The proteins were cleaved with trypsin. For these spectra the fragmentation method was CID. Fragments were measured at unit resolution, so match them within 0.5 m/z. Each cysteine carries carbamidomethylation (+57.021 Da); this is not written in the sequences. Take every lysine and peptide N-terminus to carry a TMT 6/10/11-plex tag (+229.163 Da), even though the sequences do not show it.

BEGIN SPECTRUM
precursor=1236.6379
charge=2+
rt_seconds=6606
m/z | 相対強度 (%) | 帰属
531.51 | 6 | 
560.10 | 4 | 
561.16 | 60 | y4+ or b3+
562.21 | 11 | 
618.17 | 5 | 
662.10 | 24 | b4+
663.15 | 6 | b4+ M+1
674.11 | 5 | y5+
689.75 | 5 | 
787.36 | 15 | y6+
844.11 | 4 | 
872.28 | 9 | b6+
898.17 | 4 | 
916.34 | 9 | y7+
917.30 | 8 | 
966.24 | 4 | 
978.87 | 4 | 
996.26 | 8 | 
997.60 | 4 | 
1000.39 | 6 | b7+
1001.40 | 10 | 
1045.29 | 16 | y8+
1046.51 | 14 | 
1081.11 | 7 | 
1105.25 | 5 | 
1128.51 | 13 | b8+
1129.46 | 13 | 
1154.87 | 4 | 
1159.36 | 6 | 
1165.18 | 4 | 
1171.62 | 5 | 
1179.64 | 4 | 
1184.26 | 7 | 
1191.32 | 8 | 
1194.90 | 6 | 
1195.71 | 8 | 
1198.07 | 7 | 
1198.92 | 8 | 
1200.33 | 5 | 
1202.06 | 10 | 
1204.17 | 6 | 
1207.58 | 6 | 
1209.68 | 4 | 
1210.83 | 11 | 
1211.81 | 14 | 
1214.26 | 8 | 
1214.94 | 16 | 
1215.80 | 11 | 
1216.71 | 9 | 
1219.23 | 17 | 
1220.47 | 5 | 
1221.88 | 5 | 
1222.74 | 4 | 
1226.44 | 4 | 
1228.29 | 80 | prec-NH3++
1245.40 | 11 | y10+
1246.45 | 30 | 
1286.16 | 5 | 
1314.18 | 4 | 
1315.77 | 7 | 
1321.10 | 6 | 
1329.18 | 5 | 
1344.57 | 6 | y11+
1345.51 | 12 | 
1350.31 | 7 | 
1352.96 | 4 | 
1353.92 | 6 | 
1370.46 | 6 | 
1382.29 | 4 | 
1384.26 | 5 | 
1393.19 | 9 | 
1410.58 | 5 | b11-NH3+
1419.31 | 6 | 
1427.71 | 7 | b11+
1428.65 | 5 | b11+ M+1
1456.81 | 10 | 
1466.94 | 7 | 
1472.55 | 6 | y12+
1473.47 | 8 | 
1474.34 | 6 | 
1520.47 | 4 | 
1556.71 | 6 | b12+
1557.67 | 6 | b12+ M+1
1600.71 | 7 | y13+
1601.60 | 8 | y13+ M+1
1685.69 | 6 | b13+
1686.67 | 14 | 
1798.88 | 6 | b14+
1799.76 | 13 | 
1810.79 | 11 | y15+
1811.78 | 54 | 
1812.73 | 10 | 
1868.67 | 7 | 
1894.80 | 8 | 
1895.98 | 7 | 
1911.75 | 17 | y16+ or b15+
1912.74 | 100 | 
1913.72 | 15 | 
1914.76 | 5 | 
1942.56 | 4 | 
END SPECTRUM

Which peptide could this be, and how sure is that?
#1 ESDTPLQQVSIEEILEEQR (secure, 99%)

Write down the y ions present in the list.
y5, y6, y7, y8, y10, y11, y12, y13 and y15.

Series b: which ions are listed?
b4, b6, b7, b8, b11, b12, b13 and b14.

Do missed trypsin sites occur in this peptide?
None.